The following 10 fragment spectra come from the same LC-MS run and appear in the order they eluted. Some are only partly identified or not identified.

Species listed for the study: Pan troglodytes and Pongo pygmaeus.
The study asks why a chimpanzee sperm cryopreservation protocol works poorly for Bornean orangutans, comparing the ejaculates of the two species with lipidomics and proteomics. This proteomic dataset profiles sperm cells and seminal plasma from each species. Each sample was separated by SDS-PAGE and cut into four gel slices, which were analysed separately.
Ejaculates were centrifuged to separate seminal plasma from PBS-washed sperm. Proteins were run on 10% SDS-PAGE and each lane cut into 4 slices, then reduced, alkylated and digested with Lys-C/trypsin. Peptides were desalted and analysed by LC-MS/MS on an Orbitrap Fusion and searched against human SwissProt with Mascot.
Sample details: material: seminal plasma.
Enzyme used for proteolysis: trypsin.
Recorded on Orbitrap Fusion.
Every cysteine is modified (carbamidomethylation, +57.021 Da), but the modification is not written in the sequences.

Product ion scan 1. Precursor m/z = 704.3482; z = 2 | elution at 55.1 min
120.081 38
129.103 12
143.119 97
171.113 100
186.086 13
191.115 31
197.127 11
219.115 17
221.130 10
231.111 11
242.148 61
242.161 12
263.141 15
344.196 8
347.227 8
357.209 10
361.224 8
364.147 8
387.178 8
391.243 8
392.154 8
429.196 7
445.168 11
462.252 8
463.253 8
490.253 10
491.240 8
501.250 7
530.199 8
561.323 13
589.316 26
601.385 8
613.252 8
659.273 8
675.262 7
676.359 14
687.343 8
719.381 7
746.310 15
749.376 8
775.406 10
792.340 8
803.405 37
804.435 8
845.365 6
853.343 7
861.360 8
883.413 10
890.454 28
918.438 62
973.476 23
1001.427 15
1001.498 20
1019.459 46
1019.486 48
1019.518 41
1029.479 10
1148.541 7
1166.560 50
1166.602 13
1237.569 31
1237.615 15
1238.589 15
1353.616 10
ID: GLAFT(fo)DVDVDSIK
Reliability: weak
Other candidates: GLAFTDVDVDS(fo)IK (very weak)
Measured neutral mass: 1406.682 Da
Assignments for the leading candidate:
120.081 38 Imm-F
129.103 12 y1-H2O+
143.119 97 a2+
171.113 100 b2+
186.086 13 unknown
191.115 31 unknown
197.127 11 unknown
219.115 17 unknown
221.130 10 unknown
231.111 11 unknown
242.148 61 b3+
242.161 12 unknown
263.141 15 unknown
344.196 8 unknown
347.227 8 y3+
357.209 10 unknown
361.224 8 unknown
364.147 8 unknown
387.178 8 unknown
391.243 8 unknown
392.154 8 unknown
429.196 7 internal DVDV
445.168 11 unknown
462.252 8 y4+
463.253 8 unknown
490.253 10 unknown
491.240 8 unknown
501.250 7 y9-H2O++
530.199 8 unknown
561.323 13 y5+
589.316 26 unknown
601.385 8 unknown
613.252 8 unknown
659.273 8 unknown
675.262 7 unknown
676.359 14 y6+
687.343 8 unknown
719.381 7 unknown
746.310 15 unknown
749.376 8 unknown
775.406 10 y7+
792.340 8 unknown
803.405 37 unknown
804.435 8 unknown
845.365 6 unknown
853.343 7 unknown
861.360 8 unknown
883.413 10 unknown
890.454 28 y8+
918.438 62 unknown
973.476 23 unknown
1001.427 15 unknown
1001.498 20 y9-H2O+
1019.459 46 unknown
1019.486 48 y9+
1019.518 41 unknown
1029.479 10 unknown
1148.541 7 y10-H2O+
1166.560 50 y10+
1166.602 13 unknown
1237.569 31 unknown
1237.615 15 y11+
1238.589 15 unknown
1353.616 10 unknown

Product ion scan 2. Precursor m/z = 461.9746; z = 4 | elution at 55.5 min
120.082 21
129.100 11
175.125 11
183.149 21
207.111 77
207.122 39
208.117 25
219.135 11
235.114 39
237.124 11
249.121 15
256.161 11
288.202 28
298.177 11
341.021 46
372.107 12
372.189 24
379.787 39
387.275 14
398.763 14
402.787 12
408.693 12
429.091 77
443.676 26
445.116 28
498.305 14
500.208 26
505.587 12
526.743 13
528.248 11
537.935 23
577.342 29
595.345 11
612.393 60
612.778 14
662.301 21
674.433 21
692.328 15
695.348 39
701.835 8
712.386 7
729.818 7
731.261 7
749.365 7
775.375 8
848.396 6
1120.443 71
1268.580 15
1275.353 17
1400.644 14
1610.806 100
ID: SFPLVDGHNDLPQVLR and a calcium ion in place of two protons (+37.947 Da), position not fixed by the fragments
Reliability: weak
Other candidates: nothing close
Measured neutral mass: 1843.869 Da
Assignments:
120.082 21 Imm-F
129.100 11 unknown
175.125 11 unknown
183.149 21 unknown
207.111 77 a2+
207.122 39 unknown
208.117 25 unknown
219.135 11 unknown
235.114 39 unknown
237.124 11 unknown
249.121 15 unknown
256.161 11 unknown
288.202 28 y2+
298.177 11 y5-NH3++
341.021 46 unknown
372.107 12 unknown
372.189 24 unknown
379.787 39 unknown
387.275 14 y3+
398.763 14 unknown
402.787 12 unknown
408.693 12 unknown
429.091 77 unknown
443.676 26 unknown
445.116 28 unknown
498.305 14 y4-NH3+
500.208 26 unknown
505.587 12 unknown
526.743 13 unknown
528.248 11 unknown
537.935 23 unknown
577.342 29 unknown
595.345 11 y5-NH3+
612.393 60 y5+
612.778 14 unknown
662.301 21 unknown
674.433 21 unknown
692.328 15 y12-NH3++
695.348 39 unknown
701.835 8 unknown
712.386 7 unknown
729.818 7 b13++
731.261 7 unknown
749.365 7 unknown
775.375 8 unknown
848.396 6 unknown
1120.443 71 b10+
1268.580 15 unknown
1275.353 17 unknown
1400.644 14 y12+
1610.806 100 y14+

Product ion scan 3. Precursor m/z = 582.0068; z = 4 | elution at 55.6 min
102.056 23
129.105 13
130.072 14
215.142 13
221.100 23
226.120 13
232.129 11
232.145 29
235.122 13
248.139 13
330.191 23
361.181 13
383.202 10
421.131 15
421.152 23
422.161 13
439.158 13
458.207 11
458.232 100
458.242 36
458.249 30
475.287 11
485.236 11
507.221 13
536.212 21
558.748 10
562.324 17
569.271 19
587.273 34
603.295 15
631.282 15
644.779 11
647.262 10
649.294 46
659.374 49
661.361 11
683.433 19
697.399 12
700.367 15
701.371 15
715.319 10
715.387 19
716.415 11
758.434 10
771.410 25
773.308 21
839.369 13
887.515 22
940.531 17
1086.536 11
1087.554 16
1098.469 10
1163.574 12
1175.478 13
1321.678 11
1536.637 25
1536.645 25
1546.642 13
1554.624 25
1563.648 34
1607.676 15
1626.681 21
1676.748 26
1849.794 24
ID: EHGDPLIEELNPGDALEPEGR with a calcium ion in place of two protons (+37.947 Da) (unlocalised)
Reliability: strong
Other candidates: nothing close
Measured neutral mass: 2323.998 Da
Assignments:
102.056 23 a1+
129.105 13 unknown
130.072 14 unknown
215.142 13 unknown
221.100 23 unknown
226.120 13 unknown
232.129 11 unknown
232.145 29 y2+
235.122 13 unknown
248.139 13 unknown
330.191 23 unknown
361.181 13 y3+
383.202 10 unknown
421.131 15 unknown
421.152 23 b4-H2O+
422.161 13 unknown
439.158 13 b4+
458.207 11 unknown
458.232 100 y4+
458.242 36 unknown
458.249 30 unknown
475.287 11 unknown
485.236 11 unknown
507.221 13 unknown
536.212 21 b5+
558.748 10 unknown
562.324 17 unknown
569.271 19 y5-H2O+
587.273 34 y5+
603.295 15 unknown
631.282 15 b6-H2O+
644.779 11 unknown
647.262 10 unknown
649.294 46 b6+
659.374 49 unknown
661.361 11 unknown
683.433 19 unknown
697.399 12 unknown
700.367 15 y6+
701.371 15 unknown
715.319 10 unknown
715.387 19 unknown
716.415 11 unknown
758.434 10 unknown
771.410 25 y7+
773.308 21 unknown
839.369 13 unknown
887.515 22 unknown
940.531 17 unknown
1086.536 11 unknown
1087.554 16 unknown
1098.469 10 unknown
1163.574 12 unknown
1175.478 13 unknown
1321.678 11 unknown
1536.637 25 b14-H2O+
1536.645 25 unknown
1546.642 13 y14-NH3+
1554.624 25 b14+
1563.648 34 y14+
1607.676 15 b15-H2O+
1626.681 21 unknown
1676.748 26 y15+
1849.794 24 b17-H2O+

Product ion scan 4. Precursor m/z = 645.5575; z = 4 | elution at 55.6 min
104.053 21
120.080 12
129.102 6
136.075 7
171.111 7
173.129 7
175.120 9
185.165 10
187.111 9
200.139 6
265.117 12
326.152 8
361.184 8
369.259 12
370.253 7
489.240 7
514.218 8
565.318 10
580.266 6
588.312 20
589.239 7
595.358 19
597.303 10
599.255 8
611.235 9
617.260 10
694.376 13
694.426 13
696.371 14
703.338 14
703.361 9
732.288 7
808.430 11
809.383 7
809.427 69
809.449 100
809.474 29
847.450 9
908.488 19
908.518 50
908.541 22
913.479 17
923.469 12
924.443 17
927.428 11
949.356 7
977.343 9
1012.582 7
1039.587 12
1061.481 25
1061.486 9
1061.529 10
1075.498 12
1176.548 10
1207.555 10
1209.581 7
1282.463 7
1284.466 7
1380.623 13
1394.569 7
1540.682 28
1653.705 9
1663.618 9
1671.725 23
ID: LVRPEVDVMCTAFHDN(deam)EGTFLK
Reliability: strong
Other candidates: nothing close
Chemical formula: C113H175N29O36S2 | Calculated monoisotopic mass: 2578.2196 Da | Measured neutral mass: 2578.201 Da | Order taken from the database: L1-R3, P4-E5, T11-F13, D15-N16, E17-K22
Assignments:
104.053 21 Imm-M
120.080 12 Imm-F
129.102 6 y1-H2O+
136.075 7 unknown
171.111 7 unknown
173.129 7 unknown
175.120 9 unknown
185.165 10 a2+
187.111 9 unknown
200.139 6 unknown
265.117 12 unknown
326.152 8 unknown
361.184 8 unknown
369.259 12 b3+
370.253 7 unknown
489.240 7 unknown
514.218 8 unknown
565.318 10 unknown
580.266 6 unknown
588.312 20 unknown
589.239 7 unknown
595.358 19 b5+
597.303 10 unknown
599.255 8 unknown
611.235 9 unknown
617.260 10 unknown
694.376 13 y6+
694.426 13 b6+
696.371 14 unknown
703.338 14 unknown
703.361 9 unknown
732.288 7 unknown
808.430 11 unknown
809.383 7 unknown
809.427 69 unknown
809.449 100 b7+
809.474 29 unknown
847.450 9 unknown
908.488 19 unknown
908.518 50 b8+
908.541 22 unknown
913.479 17 unknown
923.469 12 unknown
924.443 17 y8+
927.428 11 unknown
949.356 7 unknown
977.343 9 unknown
1012.582 7 unknown
1039.587 12 unknown
1061.481 25 unknown
1061.486 9 y9+
1061.529 10 unknown
1075.498 12 unknown
1176.548 10 unknown
1207.555 10 unknown
1209.581 7 unknown
1282.463 7 unknown
1284.466 7 unknown
1380.623 13 y12+
1394.569 7 unknown
1540.682 28 y13+
1653.705 9 y14-H2O+
1663.618 9 unknown
1671.725 23 y14+

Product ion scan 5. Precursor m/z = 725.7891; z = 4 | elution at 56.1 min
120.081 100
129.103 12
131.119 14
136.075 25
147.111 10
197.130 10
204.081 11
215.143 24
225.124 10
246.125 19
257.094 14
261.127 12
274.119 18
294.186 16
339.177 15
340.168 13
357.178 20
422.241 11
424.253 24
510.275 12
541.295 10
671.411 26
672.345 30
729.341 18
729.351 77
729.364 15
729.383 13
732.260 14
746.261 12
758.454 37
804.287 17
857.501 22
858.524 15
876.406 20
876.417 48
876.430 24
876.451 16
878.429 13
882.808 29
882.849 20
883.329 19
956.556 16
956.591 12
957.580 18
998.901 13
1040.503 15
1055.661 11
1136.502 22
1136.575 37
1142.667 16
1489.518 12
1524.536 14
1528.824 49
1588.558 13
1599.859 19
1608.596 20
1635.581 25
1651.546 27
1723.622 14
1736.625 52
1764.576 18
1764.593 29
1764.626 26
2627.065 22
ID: LCAGTGENNCAFSSQEPYFGYSGAFK and a potassium ion in place of a proton (+37.956 Da), position not fixed by the fragments
Reliability: weak
Other candidates: nothing close
Measured neutral mass: 2899.127 Da
Assignments:
120.081 100 Imm-F
129.103 12 y1-H2O+
131.119 14 unknown
136.075 25 Imm-Y
147.111 10 y1+
197.130 10 unknown
204.081 11 unknown
215.143 24 unknown
225.124 10 unknown
246.125 19 a2+
257.094 14 unknown
261.127 12 unknown
274.119 18 b2+
294.186 16 y2+
339.177 15 unknown
340.168 13 unknown
357.178 20 unknown
422.241 11 y4+
424.253 24 unknown
510.275 12 unknown
541.295 10 unknown
671.411 26 unknown
672.345 30 y6+
729.341 18 unknown
729.351 77 y7+
729.364 15 unknown
729.383 13 unknown
732.260 14 unknown
746.261 12 unknown
758.454 37 unknown
804.287 17 unknown
857.501 22 unknown
858.524 15 unknown
876.406 20 unknown
876.417 48 unknown
876.430 24 y8+
876.451 16 unknown
878.429 13 unknown
882.808 29 unknown
882.849 20 unknown
883.329 19 unknown
956.556 16 unknown
956.591 12 unknown
957.580 18 unknown
998.901 13 unknown
1040.503 15 unknown
1055.661 11 unknown
1136.502 22 unknown
1136.575 37 unknown
1142.667 16 unknown
1489.518 12 b14-H2O+
1524.536 14 unknown
1528.824 49 unknown
1588.558 13 unknown
1599.859 19 unknown
1608.596 20 unknown
1635.581 25 b15+
1651.546 27 unknown
1723.622 14 unknown
1736.625 52 unknown
1764.576 18 unknown
1764.593 29 unknown
1764.626 26 b16+
2627.065 22 y24+

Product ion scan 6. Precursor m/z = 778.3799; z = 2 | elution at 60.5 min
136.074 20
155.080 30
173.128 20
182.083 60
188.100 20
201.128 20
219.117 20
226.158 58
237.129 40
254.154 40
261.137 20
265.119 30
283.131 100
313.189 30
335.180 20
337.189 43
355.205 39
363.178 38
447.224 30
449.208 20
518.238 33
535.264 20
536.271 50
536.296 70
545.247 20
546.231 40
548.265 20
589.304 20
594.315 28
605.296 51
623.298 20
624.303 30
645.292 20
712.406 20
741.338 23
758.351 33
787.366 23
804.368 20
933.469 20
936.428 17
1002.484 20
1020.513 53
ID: NTFAEVTGLSPGVTY
Reliability: moderate
Other candidates: nothing close
Measured neutral mass: 1554.745 Da
Assignments:
136.074 20 Imm-Y
155.080 30 unknown
173.128 20 unknown
182.083 60 y1+
188.100 20 a2+
201.128 20 unknown
219.117 20 unknown
226.158 58 unknown
237.129 40 unknown
254.154 40 internal PGV
261.137 20 unknown
265.119 30 y2-H2O+
283.131 100 y2+
313.189 30 unknown
335.180 20 unknown
337.189 43 unknown
355.205 39 unknown
363.178 38 unknown
447.224 30 internal FAEV
449.208 20 internal TFAE
518.238 33 unknown
535.264 20 unknown
536.271 50 y5+
536.296 70 unknown
545.247 20 b5-H2O+
546.231 40 b5-NH3+
548.265 20 unknown
589.304 20 unknown
594.315 28 unknown
605.296 51 y6-H2O+
623.298 20 y6+
624.303 30 unknown
645.292 20 b6-NH3+
712.406 20 unknown
741.338 23 unknown
758.351 33 unknown
787.366 23 unknown
804.368 20 unknown
933.469 20 b9+
936.428 17 unknown
1002.484 20 b10-H2O+
1020.513 53 b10+

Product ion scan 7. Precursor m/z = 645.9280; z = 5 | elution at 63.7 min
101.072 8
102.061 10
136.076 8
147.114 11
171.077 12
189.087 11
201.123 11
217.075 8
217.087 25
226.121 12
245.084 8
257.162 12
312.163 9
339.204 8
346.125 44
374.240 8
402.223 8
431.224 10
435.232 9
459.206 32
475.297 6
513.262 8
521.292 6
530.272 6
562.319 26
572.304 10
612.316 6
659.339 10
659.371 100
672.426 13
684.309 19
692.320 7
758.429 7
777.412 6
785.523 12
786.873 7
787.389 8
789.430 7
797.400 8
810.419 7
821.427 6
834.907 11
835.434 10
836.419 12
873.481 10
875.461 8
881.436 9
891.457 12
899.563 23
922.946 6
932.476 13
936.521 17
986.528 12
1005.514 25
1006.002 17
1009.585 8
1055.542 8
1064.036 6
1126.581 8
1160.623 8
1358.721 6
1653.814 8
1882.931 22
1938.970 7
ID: TDELPQLVTLPHPNLHGPEILDVPSTVQK with a potassium ion in place of a proton (+37.956 Da) (unlocalised)
Reliability: weak
Other candidates: nothing close
Measured neutral mass: 3224.604 Da
Assignments:
101.072 8 Imm-Q
102.061 10 unknown
136.076 8 unknown
147.114 11 y1+
171.077 12 unknown
189.087 11 a2+
201.123 11 unknown
217.075 8 unknown
217.087 25 unknown
226.121 12 unknown
245.084 8 unknown
257.162 12 y2-H2O+
312.163 9 unknown
339.204 8 internal LPQ
346.125 44 b3+
374.240 8 y3+
402.223 8 unknown
431.224 10 unknown
435.232 9 unknown
459.206 32 b4+
475.297 6 y4+
513.262 8 unknown
521.292 6 unknown
530.272 6 unknown
562.319 26 y5+
572.304 10 unknown
612.316 6 unknown
659.339 10 unknown
659.371 100 y6+
672.426 13 unknown
684.309 19 b6+
692.320 7 unknown
758.429 7 y7+
777.412 6 y21+++
785.523 12 unknown
786.873 7 unknown
787.389 8 unknown
789.430 7 unknown
797.400 8 b7+
810.419 7 y22+++
821.427 6 unknown
834.907 11 unknown
835.434 10 unknown
836.419 12 unknown
873.481 10 y8+
875.461 8 unknown
881.436 9 unknown
891.457 12 unknown
899.563 23 unknown
922.946 6 unknown
932.476 13 y17-H2O++
936.521 17 unknown
986.528 12 unknown
1005.514 25 unknown
1006.002 17 unknown
1009.585 8 unknown
1055.542 8 unknown
1064.036 6 b19++
1126.581 8 unknown
1160.623 8 unknown
1358.721 6 unknown
1653.814 8 y15-NH3+
1882.931 22 unknown
1938.970 7 unknown

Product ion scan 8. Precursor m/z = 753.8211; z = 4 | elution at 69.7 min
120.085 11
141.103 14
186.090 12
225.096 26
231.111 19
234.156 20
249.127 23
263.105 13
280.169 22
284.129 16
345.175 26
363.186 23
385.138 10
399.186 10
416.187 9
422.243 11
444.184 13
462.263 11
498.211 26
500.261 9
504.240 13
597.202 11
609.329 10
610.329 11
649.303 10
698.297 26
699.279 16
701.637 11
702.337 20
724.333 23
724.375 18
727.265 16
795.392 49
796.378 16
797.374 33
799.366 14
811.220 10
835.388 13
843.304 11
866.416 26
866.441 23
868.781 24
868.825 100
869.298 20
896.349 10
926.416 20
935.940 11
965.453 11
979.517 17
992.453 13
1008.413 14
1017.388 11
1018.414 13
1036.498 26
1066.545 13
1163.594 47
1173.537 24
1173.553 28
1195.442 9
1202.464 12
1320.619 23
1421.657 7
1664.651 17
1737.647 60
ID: SHCIAEVENDEMPADLPSLAADFVESK and a calcium ion in place of two protons (+37.947 Da), position not fixed by the fragments
Reliability: weak
Other candidates: SHCLAEVENDEMPADLPSLAADFVESK plus a calcium ion in place of two protons (+37.947 Da), site not determined (weak)
Measured neutral mass: 3011.255 Da
Assignments for the leading candidate:
120.085 11 unknown
141.103 14 unknown
186.090 12 unknown
225.096 26 b2+
231.111 19 unknown
234.156 20 unknown
249.127 23 unknown
263.105 13 internal DF
280.169 22 unknown
284.129 16 unknown
345.175 26 y3-H2O+
363.186 23 y3+
385.138 10 unknown
399.186 10 b7++
416.187 9 unknown
422.243 11 unknown
444.184 13 unknown
462.263 11 y4+
498.211 26 b4+
500.261 9 unknown
504.240 13 unknown
597.202 11 b10++
609.329 10 y5+
610.329 11 unknown
649.303 10 unknown
698.297 26 b6+
699.279 16 unknown
701.637 11 unknown
702.337 20 unknown
724.333 23 unknown
724.375 18 unknown
727.265 16 b12++
795.392 49 y7+
796.378 16 unknown
797.374 33 b7+
799.366 14 unknown
811.220 10 unknown
835.388 13 unknown
843.304 11 unknown
866.416 26 y8+
866.441 23 unknown
868.781 24 unknown
868.825 100 b15++
869.298 20 unknown
896.349 10 unknown
926.416 20 b8+
935.940 11 unknown
965.453 11 unknown
979.517 17 y9+
992.453 13 unknown
1008.413 14 b18-H2O++
1017.388 11 b18++
1018.414 13 unknown
1036.498 26 unknown
1066.545 13 y10+
1163.594 47 y11+
1173.537 24 unknown
1173.553 28 unknown
1195.442 9 unknown
1202.464 12 unknown
1320.619 23 unknown
1421.657 7 unknown
1664.651 17 unknown
1737.647 60 unknown

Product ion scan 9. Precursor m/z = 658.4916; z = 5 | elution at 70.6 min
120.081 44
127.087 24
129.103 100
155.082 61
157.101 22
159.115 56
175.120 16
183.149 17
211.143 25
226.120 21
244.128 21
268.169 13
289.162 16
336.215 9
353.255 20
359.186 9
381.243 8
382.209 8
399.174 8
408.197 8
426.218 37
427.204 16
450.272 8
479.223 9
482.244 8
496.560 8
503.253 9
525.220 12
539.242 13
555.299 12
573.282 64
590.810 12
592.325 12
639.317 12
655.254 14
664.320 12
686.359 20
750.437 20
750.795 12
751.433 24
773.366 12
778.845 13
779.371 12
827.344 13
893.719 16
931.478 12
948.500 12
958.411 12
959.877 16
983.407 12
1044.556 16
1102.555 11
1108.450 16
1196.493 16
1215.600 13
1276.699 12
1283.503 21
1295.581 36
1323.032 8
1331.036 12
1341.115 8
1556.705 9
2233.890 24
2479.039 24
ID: GVSVGPILSSSASDIFCDNENGPNFLFHNR + a calcium ion in place of two protons (+37.947 Da) (site open)
Reliability: weak
Other candidates: nothing close
Measured neutral mass: 3287.422 Da
Assignments:
120.081 44 Imm-F
127.087 24 internal GP-CO
129.103 100 a2+
155.082 61 internal GP
157.101 22 unknown
159.115 56 unknown
175.120 16 y1+
183.149 17 internal PI-CO
211.143 25 internal PI
226.120 21 b3-H2O+
244.128 21 b3+
268.169 13 unknown
289.162 16 y2+
336.215 9 unknown
353.255 20 unknown
359.186 9 unknown
381.243 8 unknown
382.209 8 b5-H2O+
399.174 8 internal FHN
408.197 8 unknown
426.218 37 y3+
427.204 16 unknown
450.272 8 unknown
479.223 9 unknown
482.244 8 unknown
496.560 8 unknown
503.253 9 unknown
525.220 12 unknown
539.242 13 unknown
555.299 12 unknown
573.282 64 y4+
590.810 12 unknown
592.325 12 unknown
639.317 12 unknown
655.254 14 unknown
664.320 12 y11-NH3++
686.359 20 unknown
750.437 20 unknown
750.795 12 unknown
751.433 24 unknown
773.366 12 unknown
778.845 13 unknown
779.371 12 unknown
827.344 13 unknown
893.719 16 y23+++
931.478 12 unknown
948.500 12 unknown
958.411 12 unknown
959.877 16 y15++
983.407 12 unknown
1044.556 16 y8+
1102.555 11 unknown
1108.450 16 y18-H2O++
1196.493 16 y20++
1215.600 13 y10+
1276.699 12 unknown
1283.503 21 y22++
1295.581 36 unknown
1323.032 8 unknown
1331.036 12 y23-H2O++
1341.115 8 unknown
1556.705 9 unknown
2233.890 24 y18+
2479.039 24 y21+

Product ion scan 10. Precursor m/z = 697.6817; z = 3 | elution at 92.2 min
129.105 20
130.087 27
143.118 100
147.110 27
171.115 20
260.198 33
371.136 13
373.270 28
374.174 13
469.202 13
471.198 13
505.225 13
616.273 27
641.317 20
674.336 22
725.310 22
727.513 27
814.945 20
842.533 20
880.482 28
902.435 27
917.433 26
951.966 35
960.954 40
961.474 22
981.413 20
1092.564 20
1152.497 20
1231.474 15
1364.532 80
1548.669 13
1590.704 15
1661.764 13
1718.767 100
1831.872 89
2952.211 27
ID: AVCDNLLNVPDDILQLLK plus a calcium ion in place of two protons (+37.947 Da), site not determined
Reliability: weak
Other candidates: nothing close
Measured neutral mass: 2090.023 Da
Assignments:
129.105 20 unknown
130.087 27 y1-NH3+
143.118 100 a2+
147.110 27 y1+
171.115 20 b2+
260.198 33 y2+
371.136 13 unknown
373.270 28 unknown
374.174 13 unknown
469.202 13 unknown
471.198 13 unknown
505.225 13 unknown
616.273 27 unknown
641.317 20 unknown
674.336 22 unknown
725.310 22 unknown
727.513 27 y6+
814.945 20 y14-NH3++
842.533 20 unknown
880.482 28 y7+
902.435 27 unknown
917.433 26 unknown
951.966 35 y16-H2O++
960.954 40 unknown
961.474 22 unknown
981.413 20 unknown
1092.564 20 y9+
1152.497 20 unknown
1231.474 15 unknown
1364.532 80 b12+
1548.669 13 unknown
1590.704 15 b14+
1661.764 13 unknown
1718.767 100 b15+
1831.872 89 b16+
2952.211 27 unknown